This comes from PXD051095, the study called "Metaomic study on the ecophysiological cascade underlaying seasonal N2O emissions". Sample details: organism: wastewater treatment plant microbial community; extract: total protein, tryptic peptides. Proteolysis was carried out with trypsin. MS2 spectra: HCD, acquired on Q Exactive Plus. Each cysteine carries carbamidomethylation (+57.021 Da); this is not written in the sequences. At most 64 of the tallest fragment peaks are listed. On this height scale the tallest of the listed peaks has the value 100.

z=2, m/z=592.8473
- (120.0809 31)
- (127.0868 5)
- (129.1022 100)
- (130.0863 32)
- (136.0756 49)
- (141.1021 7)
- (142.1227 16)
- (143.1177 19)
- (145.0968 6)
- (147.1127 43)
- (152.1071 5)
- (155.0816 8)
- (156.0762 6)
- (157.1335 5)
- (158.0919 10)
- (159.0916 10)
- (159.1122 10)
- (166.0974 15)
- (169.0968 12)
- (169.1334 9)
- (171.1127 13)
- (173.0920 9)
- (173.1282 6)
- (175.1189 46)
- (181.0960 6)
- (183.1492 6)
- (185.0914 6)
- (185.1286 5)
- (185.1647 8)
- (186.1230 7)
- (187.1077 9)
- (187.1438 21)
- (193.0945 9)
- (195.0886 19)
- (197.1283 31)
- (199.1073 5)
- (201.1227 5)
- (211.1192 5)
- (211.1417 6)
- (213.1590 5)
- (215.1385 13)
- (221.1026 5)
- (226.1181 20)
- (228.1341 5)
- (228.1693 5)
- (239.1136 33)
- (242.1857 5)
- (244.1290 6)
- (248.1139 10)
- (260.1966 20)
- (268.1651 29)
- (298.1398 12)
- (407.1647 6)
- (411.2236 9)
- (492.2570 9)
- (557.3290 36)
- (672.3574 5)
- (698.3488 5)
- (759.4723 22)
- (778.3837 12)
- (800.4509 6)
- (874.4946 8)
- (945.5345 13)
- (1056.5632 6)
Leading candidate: LTAVKDPAELK - secure, 99%
Calculated monoisotopic mass: 1183.6812 Da
Precursor mass error: -1.0 ppm
Share of listed intensity explained: 39%
Neutral mass: 1183.680 Da
Peaks accounted for: 129.1022 y1-H2O | 147.1127 y1 | 557.3290 y5 | 130.0863 y1-NH3 | 197.1283 b2-H2O | 268.1651 b3-H2O | 187.1438 a2 | 260.1966 y2 | 215.1385 b2 | 298.1398 internal PAE | 411.2236 internal PAEL | 800.4509 y7 | 242.1857 y2-H2O | 672.3574 y6